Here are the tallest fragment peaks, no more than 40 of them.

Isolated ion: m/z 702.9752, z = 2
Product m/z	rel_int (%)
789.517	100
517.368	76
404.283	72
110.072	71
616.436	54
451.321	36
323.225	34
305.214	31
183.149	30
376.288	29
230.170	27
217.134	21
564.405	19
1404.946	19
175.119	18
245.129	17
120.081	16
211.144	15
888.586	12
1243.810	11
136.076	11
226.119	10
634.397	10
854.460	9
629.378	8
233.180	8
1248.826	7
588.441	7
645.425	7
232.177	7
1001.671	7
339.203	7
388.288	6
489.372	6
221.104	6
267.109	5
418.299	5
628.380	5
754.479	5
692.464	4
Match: [+304.2071]-VIVPQLK[+304.2071], 99%
PTMs: a TMTpro tag on the N-terminus and a TMTpro tag on K7
Formula: C54[13C]14H119N11[15N]4O15
Calculated monoisotopic mass: 1403.9361 Da
Matched intensity: 58%
Backbone bonds with an ion: 6 of 6
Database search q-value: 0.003
Protein's organism: Homo sapiens
Order taken from the database: none
Fragment annotation: 451.321 [y1]; 564.405 [y2]; 692.464 [y3]; 789.517 [y4]; 888.586 [y5]; 1001.671 [y6]; 404.283 [b1]; 517.368 [b2]; 616.436 [b3]; 376.288 [a1]; 489.372 [a2]; 588.441 [a3]; 1404.946 [prec]; 226.119 [internal-PQ]; 339.203 [internal-PQL]; 305.214 [cleaved tag]

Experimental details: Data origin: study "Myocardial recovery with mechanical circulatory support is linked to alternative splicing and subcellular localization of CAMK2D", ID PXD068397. Organism: Homo sapiens. Cleaved with trypsin. Measured on Q Exactive HF-X. Multiply charged fragments may be listed at their singly charged m/z, since the data were charge-deconvoluted.